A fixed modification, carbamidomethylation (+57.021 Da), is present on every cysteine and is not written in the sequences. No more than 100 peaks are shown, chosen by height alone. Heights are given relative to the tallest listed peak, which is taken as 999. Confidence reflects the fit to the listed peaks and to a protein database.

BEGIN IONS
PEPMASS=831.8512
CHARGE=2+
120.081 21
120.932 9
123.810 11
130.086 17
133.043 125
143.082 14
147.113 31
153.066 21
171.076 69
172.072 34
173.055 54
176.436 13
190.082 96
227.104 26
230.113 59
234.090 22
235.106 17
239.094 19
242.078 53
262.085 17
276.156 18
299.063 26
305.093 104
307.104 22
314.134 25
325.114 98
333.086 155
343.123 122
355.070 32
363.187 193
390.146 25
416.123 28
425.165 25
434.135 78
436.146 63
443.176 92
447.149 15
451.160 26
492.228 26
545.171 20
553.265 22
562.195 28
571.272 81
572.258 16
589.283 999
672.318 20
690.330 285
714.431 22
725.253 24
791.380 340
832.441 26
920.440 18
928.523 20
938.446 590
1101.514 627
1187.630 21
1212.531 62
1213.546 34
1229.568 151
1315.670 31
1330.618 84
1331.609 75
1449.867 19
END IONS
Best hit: N(+0.98)GCTQYFTTPESEK
P(correct): 98%
Modifications: deamidation on N1
Explained intensity: 81%
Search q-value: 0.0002
Measured neutral mass: 1661.688 Da
Order taken from the database: N1-G2
Labelled peaks: 120.08 [F immonium], 130.09 [y(1)-NH3], 133.04 [C(cam) immonium], 147.11 [y(1)], 173.06 [b(2)], 227.10 [internal PE], 230.11 [internal TQ], 234.09 [internal CT-CO], 262.09 [internal CT], 276.16 [y(2)], 305.09 [a(3)], 314.13 [internal PES], 333.09 [b(3)], 363.19 [y(3)], 390.15 [internal CTQ], 416.12 [b(4)-H2O], 434.14 [b(4)], 443.18 [internal PESE], 492.23 [y(4)], 545.17 [b(5)-NH3], 562.20 [b(5)], 571.27 [y(5)-H2O], 572.26 [y(5)-NH3], 589.28 [y(5)], 672.32 [y(6)-H2O], 690.33 [y(6)], 725.25 [b(6)], 791.38 [y(7)], 920.44 [y(8)-H2O], 938.45 [y(8)], 1101.51 [y(9)], 1212.53 [y(10)-NH3], 1229.57 [y(10)], 1330.62 [y(11)]

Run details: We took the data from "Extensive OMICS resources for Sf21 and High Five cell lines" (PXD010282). The study's record names Spodoptera frugiperda and Trichoplusia ni. Conditions of this sample: strain: High Five; material: cells; extract: tryptic peptides, high pH reversed-phase prefractionated; method: MaxQuant Andromeda peak list, HCD FTMS. Proteins were proteolysed with trypsin. Fragment peaks have been charge-reduced to 1+ wherever their charge could be determined.